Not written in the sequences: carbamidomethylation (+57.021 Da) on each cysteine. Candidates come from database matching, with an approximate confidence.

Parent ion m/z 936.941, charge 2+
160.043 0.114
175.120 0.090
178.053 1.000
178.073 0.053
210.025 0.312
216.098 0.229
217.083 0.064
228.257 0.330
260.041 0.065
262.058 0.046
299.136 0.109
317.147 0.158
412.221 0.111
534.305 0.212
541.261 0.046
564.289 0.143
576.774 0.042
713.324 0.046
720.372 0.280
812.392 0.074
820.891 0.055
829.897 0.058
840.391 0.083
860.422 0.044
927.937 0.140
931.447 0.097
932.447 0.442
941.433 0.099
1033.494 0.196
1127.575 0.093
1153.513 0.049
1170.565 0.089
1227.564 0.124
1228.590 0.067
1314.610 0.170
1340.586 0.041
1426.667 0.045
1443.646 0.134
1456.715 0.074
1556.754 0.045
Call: SQTIESGHTPDGEPYVR (prob. 99%)
Theoretical neutral mass: 1871.8650 Da | Matched intensity: 54% | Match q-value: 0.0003 | Precursor neutral mass: 1871.867 Da | Stretches of unproven order: S1-Q2, P10-D11, G12-E13, P14-V16
Ions assigned: y1 +R at 175.120, y4 +PYV at 534.305, y6 +GE at 720.372, y8 +PD at 932.447, y9 +T at 1033.494, y10 +H at 1170.565, y11 +G at 1227.564, y12 +S at 1314.610, y13 +E at 1443.646, y14 +I at 1556.754, b2 +SQ at 216.098, b3 +T at 317.147, b8 at 840.391, b9 +T at 941.433, b11 +PD at 1153.513, y10-H2O++ at 576.774, y13-H2O++ at 713.324, y15-NH3++ at 820.891, b3-H2O at 299.136, b4-H2O at 412.221, b5-H2O at 541.261, a8 at 812.392, precursor-H2O++ at 927.937, internal-ES at 217.083

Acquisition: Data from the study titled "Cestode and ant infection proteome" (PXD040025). Source organism: Temnothorax nylanderi. The study asks how the cestode Anomotaenia brevis changes its ant intermediate host Temnothorax nylanderi, which lives longer and changes behaviour and colour when infected. Haemolymph proteomes of infected ants and uninfected ants were compared to find parasite-secreted proteins and shifts in host proteins. Cleavage enzyme: trypsin. Fragment spectra were generated by HCD and measured on Q Exactive HF.